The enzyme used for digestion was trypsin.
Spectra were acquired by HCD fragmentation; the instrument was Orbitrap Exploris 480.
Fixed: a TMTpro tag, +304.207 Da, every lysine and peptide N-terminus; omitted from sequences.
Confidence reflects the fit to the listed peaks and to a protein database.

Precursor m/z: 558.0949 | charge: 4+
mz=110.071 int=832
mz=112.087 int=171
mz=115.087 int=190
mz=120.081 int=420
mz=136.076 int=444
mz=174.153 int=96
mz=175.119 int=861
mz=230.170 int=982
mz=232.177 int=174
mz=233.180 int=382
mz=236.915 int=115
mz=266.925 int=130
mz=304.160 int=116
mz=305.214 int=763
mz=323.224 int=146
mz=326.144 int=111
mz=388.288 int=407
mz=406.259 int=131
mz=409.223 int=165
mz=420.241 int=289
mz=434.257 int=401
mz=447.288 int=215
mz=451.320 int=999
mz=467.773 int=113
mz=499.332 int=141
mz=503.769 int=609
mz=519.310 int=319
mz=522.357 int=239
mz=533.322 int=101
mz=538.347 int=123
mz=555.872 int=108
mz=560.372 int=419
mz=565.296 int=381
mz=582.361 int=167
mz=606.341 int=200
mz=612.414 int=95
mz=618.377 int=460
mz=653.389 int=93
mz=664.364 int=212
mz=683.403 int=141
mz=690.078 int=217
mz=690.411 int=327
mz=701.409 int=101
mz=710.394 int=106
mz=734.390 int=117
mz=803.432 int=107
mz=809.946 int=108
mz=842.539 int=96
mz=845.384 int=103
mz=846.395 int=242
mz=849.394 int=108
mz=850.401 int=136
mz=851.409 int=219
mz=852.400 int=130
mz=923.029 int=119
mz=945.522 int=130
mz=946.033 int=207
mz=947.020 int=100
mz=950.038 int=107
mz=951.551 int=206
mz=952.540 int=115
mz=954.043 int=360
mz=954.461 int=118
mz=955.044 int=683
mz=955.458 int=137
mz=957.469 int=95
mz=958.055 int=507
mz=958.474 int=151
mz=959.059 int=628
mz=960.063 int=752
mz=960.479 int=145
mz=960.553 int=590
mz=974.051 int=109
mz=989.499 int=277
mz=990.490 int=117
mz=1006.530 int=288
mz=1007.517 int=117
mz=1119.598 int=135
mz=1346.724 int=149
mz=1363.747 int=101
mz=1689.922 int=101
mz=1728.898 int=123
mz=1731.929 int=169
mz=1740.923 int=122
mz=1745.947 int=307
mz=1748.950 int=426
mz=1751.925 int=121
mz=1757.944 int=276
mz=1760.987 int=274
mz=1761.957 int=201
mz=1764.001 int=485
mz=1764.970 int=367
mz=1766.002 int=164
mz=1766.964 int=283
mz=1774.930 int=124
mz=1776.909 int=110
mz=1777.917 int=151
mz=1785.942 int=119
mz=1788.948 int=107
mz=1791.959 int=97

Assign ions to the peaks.
451.320	y1
499.332	y3²⁺
555.872	y4²⁺
612.414	y5²⁺
434.257	b1
565.296	b2
664.364	b3
1006.530	b6
503.769	b6²⁺
1119.598	b7
1346.724	b9
803.432	b4-NH3
989.499	b6-NH3
406.259	a1
112.087	immonium R-NH3
305.214	cleaved tag

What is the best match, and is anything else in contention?
EMVRADLINKK (prob. 99%)

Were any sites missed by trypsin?
Yes: after R4 and K10 (2 in all).